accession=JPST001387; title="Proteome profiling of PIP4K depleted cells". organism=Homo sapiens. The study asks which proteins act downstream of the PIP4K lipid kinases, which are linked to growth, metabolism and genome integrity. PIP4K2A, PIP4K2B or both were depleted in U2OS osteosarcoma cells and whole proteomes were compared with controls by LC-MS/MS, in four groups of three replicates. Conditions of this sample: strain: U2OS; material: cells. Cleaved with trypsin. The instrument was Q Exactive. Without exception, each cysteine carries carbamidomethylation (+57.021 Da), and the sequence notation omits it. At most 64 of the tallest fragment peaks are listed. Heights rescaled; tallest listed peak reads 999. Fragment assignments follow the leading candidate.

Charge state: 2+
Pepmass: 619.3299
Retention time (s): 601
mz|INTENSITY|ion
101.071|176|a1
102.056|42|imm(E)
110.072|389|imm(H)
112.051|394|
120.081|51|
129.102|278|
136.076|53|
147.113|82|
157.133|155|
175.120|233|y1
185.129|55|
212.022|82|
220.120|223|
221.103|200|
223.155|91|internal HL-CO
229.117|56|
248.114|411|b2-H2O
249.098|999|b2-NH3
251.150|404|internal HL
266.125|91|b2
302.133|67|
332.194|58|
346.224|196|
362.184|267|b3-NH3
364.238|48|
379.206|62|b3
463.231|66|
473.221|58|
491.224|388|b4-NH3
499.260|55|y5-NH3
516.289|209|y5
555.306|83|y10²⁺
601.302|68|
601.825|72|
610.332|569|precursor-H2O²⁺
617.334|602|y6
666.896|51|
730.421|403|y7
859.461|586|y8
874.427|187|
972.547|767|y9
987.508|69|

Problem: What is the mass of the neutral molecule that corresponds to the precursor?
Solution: Subtract 1.00728 from the m/z and multiply the result by 2: 1236.645 Da.

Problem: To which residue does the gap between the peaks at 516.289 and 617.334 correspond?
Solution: The difference is 101.045, which corresponds to threonine (T), residue mass 101.048.

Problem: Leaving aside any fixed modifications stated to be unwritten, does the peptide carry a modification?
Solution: No, none to report.

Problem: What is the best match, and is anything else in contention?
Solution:
- QHLEITGGQVR, high, 90%
- LHQELENLNK, very low, 5%

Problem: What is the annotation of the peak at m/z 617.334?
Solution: m/z 617.334, ion y6, the last 6 residues (TGGQVR), charge 1+.